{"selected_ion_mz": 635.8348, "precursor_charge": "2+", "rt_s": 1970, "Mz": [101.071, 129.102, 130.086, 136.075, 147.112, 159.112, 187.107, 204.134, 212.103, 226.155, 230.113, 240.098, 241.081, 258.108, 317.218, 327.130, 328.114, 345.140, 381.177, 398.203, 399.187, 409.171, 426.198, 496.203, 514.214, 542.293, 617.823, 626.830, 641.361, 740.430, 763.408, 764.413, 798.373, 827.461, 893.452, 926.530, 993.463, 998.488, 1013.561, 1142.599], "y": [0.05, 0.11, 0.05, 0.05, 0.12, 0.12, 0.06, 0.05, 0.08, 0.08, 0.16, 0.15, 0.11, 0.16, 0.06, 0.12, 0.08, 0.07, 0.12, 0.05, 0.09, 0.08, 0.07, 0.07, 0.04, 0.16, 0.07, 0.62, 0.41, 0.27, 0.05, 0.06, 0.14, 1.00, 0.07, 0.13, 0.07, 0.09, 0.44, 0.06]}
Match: QESVSVVN[Ammonia-loss]GAGLK
Confidence: 70%
Other contenders: other (prob. 30%)
Identified fragments: 827.461 y9, 626.830 precursor-H2O 2+, 1013.561 y11, 641.361 y7, 740.430 y8, 230.113 a2, 542.293 y6, 258.108 b2, 240.098 b2-H2O, 926.530 y10, 159.112 SV-CO internal, 327.130 b3-H2O, 147.112 y1, 241.081 b2-NH3, 129.102 y1-H2O, 328.114 b3-NH3, 345.140 b3, 426.198 b4-H2O, 993.463 b11-H2O, 317.218 y3, 1142.599 y12, 187.107 SV internal, 130.086 y1-NH3, 101.071 a1, 514.214 b5-NH3

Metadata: Taxon: Prevotella intermedia ATCC 25611 = DSM 20706. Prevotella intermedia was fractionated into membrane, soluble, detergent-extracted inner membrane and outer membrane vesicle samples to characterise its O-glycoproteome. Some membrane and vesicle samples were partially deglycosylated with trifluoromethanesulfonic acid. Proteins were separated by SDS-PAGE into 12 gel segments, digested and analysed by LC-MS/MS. Enzyme used for proteolysis: trypsin. For these measurements the instrument was Orbitrap Fusion Lumos.